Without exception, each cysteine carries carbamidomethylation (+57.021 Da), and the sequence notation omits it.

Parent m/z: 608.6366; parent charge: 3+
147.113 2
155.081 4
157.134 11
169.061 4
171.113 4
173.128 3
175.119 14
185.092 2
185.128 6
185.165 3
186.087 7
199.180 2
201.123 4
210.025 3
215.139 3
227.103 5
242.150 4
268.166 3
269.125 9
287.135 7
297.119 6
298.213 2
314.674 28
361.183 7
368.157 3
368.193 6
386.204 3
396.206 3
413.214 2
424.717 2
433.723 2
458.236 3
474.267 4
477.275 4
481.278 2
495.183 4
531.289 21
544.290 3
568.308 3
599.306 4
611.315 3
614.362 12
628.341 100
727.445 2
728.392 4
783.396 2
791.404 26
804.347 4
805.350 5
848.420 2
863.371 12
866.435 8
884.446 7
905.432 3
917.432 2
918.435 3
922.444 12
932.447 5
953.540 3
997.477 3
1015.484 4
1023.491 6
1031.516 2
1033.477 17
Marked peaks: 175.119 (y1 +R); 361.183 (y3 +AD); 474.267 (y4 +I); 531.289 (y5 +G); 628.341 (y6 +P); 314.674 (y6^2); 791.404 (y7 +Y); 396.206 (y7^2); 922.444 (y8 +M); 1023.491 (y9 +T); 186.087 (b2 +AN); 287.135 (b3 +T); 386.204 (b4 +V); 611.315 (y6-NH3); 169.061 (b2-NH3); 269.125 (b3-H2O); 368.193 (b4-H2O); 481.278 (b5-H2O); 568.308 (b6-H2O); 783.396 (b9-H2O); 884.446 (b10-H2O); 1015.484 (b11-H2O); 155.081 (internal PG); 157.134 (internal IA-CO); 171.113 (internal GI); 173.128 (internal TV-CO); 185.128 (internal IA); 201.123 (internal TV); 242.150 (internal GIA); 268.166 (internal PGI)
What it could be:
#1 ANTVLSGGTTMYPGIADR (prob. 99%)
Formula: C77H126N22O27S
Calculated monoisotopic mass: 1822.8883 Da
Share of listed intensity explained: 69%
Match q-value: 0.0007
Neutral mass: 1822.888 Da
Order not shown by the fragments: A1-N2, L5-T9, A16-D17

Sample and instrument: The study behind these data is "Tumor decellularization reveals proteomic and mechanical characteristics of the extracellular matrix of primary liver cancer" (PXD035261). Sample from Homo sapiens. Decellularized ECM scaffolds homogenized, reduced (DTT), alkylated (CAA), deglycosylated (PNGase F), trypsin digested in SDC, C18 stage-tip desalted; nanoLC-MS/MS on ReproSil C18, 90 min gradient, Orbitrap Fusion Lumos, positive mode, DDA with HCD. enzyme=trypsin. Mass spectrometer Orbitrap Fusion Lumos, fragmentation HCD.